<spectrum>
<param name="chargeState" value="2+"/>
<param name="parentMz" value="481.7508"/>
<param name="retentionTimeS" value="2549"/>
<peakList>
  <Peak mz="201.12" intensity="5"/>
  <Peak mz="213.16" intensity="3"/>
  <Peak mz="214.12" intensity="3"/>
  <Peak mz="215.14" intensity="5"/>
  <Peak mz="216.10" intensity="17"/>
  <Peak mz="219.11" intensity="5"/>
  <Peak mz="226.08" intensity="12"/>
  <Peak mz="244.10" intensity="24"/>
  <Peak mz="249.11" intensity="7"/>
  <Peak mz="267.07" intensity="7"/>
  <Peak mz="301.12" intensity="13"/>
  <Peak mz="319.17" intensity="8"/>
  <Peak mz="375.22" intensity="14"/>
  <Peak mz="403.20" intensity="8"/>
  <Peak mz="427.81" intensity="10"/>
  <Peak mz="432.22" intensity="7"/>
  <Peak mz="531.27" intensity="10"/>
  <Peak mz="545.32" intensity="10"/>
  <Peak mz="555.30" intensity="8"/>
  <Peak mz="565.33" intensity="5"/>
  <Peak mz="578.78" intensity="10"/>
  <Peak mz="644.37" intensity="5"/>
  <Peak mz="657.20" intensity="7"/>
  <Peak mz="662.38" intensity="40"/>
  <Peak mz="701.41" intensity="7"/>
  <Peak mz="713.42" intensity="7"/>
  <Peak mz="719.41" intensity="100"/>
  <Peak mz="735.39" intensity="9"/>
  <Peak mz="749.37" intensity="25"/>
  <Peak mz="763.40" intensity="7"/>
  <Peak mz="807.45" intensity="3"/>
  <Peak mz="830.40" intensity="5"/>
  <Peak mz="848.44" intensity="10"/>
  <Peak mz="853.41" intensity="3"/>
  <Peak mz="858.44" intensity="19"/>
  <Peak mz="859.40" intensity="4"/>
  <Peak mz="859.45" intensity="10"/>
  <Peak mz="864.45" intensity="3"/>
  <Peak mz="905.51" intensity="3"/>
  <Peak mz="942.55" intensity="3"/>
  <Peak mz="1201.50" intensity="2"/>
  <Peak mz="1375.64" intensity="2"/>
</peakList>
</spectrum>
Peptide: NEGPSAFLK - 0.99
Mods: none | Matched intensity: 51% | Bond coverage: 4 of 8 | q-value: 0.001 | Precursor neutral mass: 961.487 Da
Explained peaks: 216.10 [a2], 219.11 [internal-AF], 226.08 [b2-18], 244.10 [b2], 301.12 [b3], 403.20 [internal-PSAF], 565.33 [y5], 644.37 [y6-18], 662.38 [y6], 719.41 [y7], 848.44 [y8]

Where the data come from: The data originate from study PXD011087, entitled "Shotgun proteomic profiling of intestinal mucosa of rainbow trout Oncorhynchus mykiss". Material from Oncorhynchus mykiss was analysed. Rainbow trout were bath-exposed to Yersinia ruckeri biotype 1 (CSF007-82) or biotype 2 (A7959-11), or mock-exposed to sterile broth, and the posterior intestinal mucosa was sampled to profile proteome changes. Pools of three fish form three biological replicates per group; these runs are the information-dependent acquisition runs at 3 days post exposure. Digestion enzyme: trypsin. The mass spectrometer used for acquisition was TripleTOF 5600.